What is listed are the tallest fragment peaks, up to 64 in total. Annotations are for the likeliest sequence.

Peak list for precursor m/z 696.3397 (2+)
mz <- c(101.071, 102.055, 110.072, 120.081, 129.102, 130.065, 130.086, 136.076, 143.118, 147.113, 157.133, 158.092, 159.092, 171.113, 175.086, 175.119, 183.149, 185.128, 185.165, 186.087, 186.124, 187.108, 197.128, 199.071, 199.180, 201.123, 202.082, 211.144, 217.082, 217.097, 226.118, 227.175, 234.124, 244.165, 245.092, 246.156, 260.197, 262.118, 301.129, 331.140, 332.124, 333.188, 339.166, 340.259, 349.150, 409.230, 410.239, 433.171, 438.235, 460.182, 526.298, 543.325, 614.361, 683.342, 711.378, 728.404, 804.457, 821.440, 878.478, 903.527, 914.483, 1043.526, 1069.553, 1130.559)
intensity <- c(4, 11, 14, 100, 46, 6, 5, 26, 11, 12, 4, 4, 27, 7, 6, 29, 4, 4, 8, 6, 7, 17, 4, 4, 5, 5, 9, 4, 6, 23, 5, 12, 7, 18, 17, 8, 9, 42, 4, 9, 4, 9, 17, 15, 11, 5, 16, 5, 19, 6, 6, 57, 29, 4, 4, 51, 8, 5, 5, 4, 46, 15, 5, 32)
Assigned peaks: 175.119 (y1+); 246.156 (y2+); 333.188 (y3+); 543.325 (y5+); 614.361 (y6+); 728.404 (y7+); 914.483 (y8+); 1043.526 (y9+); 1130.559 (y10+); 262.118 (b2+); 349.150 (b3+); 158.092 (y1-NH3+); 526.298 (y5-NH3+); 711.378 (y7-NH3+); 245.092 (b2-NH3+); 331.140 (b3-H2O+); 332.124 (b3-NH3+); 460.182 (b4-H2O+); 234.124 (a2+); 183.149 (internal-PL-CO); 186.087 (internal-NA); 199.071 (internal-SE-H2O); 201.123 (internal-LS); 202.082 (internal-NS); 211.144 (internal-PL); 217.082 (internal-SE); 301.129 (internal-WN); 102.055 (E immonium); 120.081 (F immonium); 159.092 (W immonium)
Candidate sequences: {"FNSEWNAPLSAR": "confident"}
Precursor mass error: +1.4 ppm; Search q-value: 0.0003; Taxon: Coprothermobacter proteolyticus; Precursor neutral mass: 1390.665 Da; Residues the ladder does not order: F1-N2, P8-L9

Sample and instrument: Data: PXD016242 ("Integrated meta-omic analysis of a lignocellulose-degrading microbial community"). The sample: organism: SEM1b microbial consortium (Ruminiclostridium thermocellum, Coprothermobacter proteolyticus, Methanothermobacter thermautotrophicus and others); material: cells from culture; medium: spruce cellulose medium; time: 23 h. Proteins were cut into peptides with trypsin. Mass spectrometer Q Exactive, fragmentation HCD.